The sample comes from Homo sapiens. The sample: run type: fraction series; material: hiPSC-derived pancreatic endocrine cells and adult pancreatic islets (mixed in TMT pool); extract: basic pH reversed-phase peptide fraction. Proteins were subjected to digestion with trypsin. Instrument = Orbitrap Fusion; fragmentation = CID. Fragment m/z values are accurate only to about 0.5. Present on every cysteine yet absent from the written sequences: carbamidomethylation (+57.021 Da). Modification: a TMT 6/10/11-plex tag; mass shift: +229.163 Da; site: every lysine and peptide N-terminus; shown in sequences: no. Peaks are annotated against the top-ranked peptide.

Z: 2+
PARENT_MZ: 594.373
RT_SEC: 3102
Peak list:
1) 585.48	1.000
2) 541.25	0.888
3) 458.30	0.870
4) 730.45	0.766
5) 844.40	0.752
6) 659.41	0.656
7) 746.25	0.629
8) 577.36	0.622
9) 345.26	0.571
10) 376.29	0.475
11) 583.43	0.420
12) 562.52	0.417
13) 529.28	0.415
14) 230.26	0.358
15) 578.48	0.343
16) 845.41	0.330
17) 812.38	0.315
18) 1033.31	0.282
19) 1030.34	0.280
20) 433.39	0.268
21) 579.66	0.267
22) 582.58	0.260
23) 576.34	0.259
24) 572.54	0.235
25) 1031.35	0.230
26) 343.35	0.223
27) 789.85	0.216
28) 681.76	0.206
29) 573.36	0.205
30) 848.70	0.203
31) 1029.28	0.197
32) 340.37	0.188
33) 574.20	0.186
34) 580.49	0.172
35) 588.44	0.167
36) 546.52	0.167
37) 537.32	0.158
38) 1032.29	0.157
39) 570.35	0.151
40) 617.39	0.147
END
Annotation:
mz,ion
343.35,b1
376.29,y1
458.30,b2
529.28,b3
562.52,y3
585.48,precursor-H2O++
659.41,y4
730.45,y5
812.38,b6
Assignment: IDAPSVK
Assignment confidence: 0.98
Mods: only the fixed ones
Chemical formula: C48[13C]8H96N10[15N]2O15
Calculated mass: 1186.7327 Da
Intensity explained: 35%
Bond coverage: 5 of 6
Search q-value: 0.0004
Source protein: Xaa-Pro aminopeptidase 1 (XPNPEP1, Q9NQW7)
Location: 242-248
Organism: Homo sapiens
Observed mass: 1186.731 Da
Order not fixed by the main ion series: S5-V6